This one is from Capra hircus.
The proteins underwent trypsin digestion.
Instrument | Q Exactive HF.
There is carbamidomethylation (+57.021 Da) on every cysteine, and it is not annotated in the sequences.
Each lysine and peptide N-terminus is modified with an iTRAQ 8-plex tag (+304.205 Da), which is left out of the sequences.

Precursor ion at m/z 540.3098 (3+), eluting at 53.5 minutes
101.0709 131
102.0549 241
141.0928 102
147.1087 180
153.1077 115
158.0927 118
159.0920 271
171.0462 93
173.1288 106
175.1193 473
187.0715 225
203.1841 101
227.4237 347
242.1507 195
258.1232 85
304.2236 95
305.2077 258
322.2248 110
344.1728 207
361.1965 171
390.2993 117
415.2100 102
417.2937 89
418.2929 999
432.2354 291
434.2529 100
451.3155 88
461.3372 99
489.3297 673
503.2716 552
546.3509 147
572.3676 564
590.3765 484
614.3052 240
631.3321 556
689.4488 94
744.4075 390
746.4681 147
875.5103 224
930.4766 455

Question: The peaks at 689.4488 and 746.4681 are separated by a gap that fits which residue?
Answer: With a residue mass of 57.0215, glycine (G) matches the gap of 57.0193.

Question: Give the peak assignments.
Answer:
175.1193: y1 +R
361.1965: y2 +W
432.2354: y3 +A
503.2716: y4 +A
631.3321: y5 +Q
744.4075: y6 +L
930.4766: y8 +GE
418.2929: b1 +L
489.3297: b2 +A
590.3765: b3 +T
689.4488: b4 +V
746.4681: b5 +G
875.5103: b6 +E
158.0927: y1-NH3
344.1728: y2-NH3
415.2100: y3-NH3
614.3052: y5-NH3
572.3676: b3-H2O
390.2993: a1
461.3372: a2
187.0715: internal GE
242.1507: internal LQ
258.1232: internal AW
101.0709: immonium Q
102.0549: immonium E
159.0920: immonium W

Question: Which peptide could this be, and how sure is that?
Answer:
1. LATVGELQAAWR (99%)